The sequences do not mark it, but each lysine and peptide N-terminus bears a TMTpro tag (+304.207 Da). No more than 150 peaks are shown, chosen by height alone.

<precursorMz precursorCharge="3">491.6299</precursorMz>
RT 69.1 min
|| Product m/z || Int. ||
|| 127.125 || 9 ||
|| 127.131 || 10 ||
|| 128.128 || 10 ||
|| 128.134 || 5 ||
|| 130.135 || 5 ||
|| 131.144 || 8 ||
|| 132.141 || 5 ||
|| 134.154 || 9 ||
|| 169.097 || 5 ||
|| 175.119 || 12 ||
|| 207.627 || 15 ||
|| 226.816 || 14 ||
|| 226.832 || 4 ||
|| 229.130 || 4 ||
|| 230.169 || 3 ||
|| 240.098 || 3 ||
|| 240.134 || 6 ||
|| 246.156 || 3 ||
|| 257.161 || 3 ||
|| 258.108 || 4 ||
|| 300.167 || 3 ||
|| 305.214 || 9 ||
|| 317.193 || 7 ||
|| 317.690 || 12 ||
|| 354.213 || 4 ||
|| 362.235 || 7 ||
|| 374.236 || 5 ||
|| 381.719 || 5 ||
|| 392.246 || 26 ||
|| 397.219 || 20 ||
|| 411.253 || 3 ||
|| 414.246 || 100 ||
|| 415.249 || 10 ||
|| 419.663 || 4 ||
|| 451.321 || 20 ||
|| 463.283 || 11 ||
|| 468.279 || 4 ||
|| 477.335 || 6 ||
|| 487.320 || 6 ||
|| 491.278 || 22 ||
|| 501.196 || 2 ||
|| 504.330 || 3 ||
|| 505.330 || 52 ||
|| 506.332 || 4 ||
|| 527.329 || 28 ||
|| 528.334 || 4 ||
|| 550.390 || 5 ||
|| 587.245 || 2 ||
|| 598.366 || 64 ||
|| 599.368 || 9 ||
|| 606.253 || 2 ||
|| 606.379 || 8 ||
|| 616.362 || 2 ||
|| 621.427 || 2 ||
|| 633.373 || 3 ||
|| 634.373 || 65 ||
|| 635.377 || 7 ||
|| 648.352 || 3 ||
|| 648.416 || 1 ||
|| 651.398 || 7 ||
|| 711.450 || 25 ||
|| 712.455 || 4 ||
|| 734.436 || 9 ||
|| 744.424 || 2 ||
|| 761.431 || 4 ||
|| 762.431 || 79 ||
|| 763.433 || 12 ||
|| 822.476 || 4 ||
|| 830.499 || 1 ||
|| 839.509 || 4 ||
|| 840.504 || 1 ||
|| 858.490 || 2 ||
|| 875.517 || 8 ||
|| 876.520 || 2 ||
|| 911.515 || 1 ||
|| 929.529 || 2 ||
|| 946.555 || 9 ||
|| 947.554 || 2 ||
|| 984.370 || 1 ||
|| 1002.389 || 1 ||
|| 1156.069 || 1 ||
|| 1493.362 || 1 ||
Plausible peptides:
  SLEQLAIPAAR | confident, 99%
Modifications: only the fixed ones
Calculated monoisotopic mass: 1471.8683 Da
Precursor mass error: -0.3 ppm
Matched intensity: 81%
Protein match: Putative outer membrane protein (Bd3059, Q6MIT9)
Protein positions: 309-319
Taxon: Bdellovibrio bacteriovorus
Neutral mass: 1471.868 Da
Residues whose order the peaks leave open: none
Fragment matches: reporter ion (127.13) | reporter ion (127.13) | reporter ion (128.13) | reporter ion (128.13) | reporter ion (130.14) | reporter ion (131.14) | reporter ion (132.14) | reporter ion (134.15) | int. PA (169.10) | y1 (175.12) | y4++ (207.63) | y2-NH3 (229.13) | int. EQ-H2O (240.10) | int. PAA (240.13) | y2 (246.16) | int. EQ (258.11) | y3-NH3 (300.17) | tag ion (305.21) | y3 (317.19) | b1 (392.25) | y4-NH3 (397.22) | y4 (414.25) | y4 13C (415.25) | a2 (477.34) | b2-H2O (487.32) | b2 (505.33) | b2 13C (506.33) | y5 (527.33) | y5 13C (528.33) | y6 (598.37) | y6 13C (599.37) | a3 (606.38) | b3-H2O (616.36) | b3 (634.37) | b3 13C (635.38) | y7 (711.45) | y7 13C (712.46) | a4 (734.44) | b4-H2O (744.42) | b4 (762.43) | b4 13C (763.43) | y8-NH3 (822.48) | y8 (839.51) | b5-NH3 (858.49) | b5 (875.52) | b5 13C (876.52) | b6-NH3 (929.53) | b6 (946.56) | b6 13C (947.55)

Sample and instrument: Proteins were cut into peptides with trypsin. The instrument in this experiment was Orbitrap Fusion Lumos.